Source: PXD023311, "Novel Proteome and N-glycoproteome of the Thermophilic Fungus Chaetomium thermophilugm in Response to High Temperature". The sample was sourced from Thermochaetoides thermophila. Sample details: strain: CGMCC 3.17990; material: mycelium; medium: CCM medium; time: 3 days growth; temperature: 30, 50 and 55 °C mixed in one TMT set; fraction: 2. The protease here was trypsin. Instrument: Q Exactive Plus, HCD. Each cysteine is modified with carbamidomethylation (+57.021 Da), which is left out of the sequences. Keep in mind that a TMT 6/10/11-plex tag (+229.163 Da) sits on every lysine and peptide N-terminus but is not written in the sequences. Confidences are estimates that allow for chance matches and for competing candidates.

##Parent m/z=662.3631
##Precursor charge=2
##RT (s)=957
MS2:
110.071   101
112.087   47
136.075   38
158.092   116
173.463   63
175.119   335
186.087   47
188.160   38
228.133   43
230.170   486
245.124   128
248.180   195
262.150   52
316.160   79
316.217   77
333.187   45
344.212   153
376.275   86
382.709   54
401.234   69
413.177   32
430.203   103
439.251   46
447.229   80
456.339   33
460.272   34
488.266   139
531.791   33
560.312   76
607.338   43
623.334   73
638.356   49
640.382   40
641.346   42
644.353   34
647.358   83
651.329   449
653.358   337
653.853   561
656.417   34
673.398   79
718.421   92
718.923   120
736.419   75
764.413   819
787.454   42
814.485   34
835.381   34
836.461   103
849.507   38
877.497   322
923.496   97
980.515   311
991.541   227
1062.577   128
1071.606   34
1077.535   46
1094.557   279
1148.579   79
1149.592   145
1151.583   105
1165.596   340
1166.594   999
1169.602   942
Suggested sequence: NGSYLINASR, 99%
Elemental formula: C54[13C]4H95N16[15N]O18
Precursor error: -2.2 ppm
Intensity explained: 57%
Bonds covered: 9 of 9
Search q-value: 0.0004
Protein: 2-oxoglutarate reductase (CTHT_0028080, G0S7G7)
Observed mass: 1322.712 Da
Residues the ladder does not order: none
Annotation: 175.119 y1 | 262.150 y2 | 333.187 y3 | 447.229 y4 | 560.312 y5 | 673.398 y6 | 836.461 y7 | 923.496 y8 | 980.515 y9 | 344.212 b1 | 401.234 b2 | 488.266 b3 | 651.329 b4 | 764.413 b5 | 877.497 b6 | 991.541 b7 | 1062.577 b8 | 158.092 y1-NH3 | 245.124 y2-NH3 | 316.160 y3-NH3 | 430.203 y4-NH3 | 316.217 a1 | 460.272 a3 | 623.334 a4 | 736.419 a5 | 849.507 a6 | 653.358 precursor-H2O^2 | 653.853 precursor-NH3^2 | 186.087 internal NA | 228.133 internal IN | 112.087 Imm-R-NH3 | 136.075 Imm-Y | 230.170 whole tag